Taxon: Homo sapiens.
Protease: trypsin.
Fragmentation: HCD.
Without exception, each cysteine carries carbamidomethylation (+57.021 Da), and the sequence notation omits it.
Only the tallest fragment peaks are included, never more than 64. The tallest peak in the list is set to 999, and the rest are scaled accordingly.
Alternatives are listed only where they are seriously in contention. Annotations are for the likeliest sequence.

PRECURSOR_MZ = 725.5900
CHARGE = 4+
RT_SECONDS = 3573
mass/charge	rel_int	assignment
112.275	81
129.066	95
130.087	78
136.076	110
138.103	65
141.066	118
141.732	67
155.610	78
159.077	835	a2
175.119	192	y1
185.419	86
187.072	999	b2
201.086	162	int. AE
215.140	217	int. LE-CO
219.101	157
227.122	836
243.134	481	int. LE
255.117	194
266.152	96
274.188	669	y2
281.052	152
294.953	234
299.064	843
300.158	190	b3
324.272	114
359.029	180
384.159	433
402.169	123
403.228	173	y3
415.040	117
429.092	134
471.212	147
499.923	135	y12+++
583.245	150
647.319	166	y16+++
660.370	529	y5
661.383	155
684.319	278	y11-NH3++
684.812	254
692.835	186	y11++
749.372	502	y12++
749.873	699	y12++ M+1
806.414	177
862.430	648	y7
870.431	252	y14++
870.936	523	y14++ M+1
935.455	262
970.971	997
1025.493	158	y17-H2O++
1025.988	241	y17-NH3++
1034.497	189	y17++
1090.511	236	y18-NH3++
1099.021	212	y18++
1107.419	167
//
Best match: DALECLEQAEEIIQQEHSDKEEVR picked at isotope +1
Estimated confidence: 0.40
Next best: DALECLEQAEEIIQQ[Deamidated]EHSDKEEVR (0.25); DALECLEQAEEIIQ[Deamidated]QEHSDKEEVR (0.20)
Protein match: Interferon-induced protein with tetratricopeptide repeats 5 (IFIT5, Q13325); Species: Homo sapiens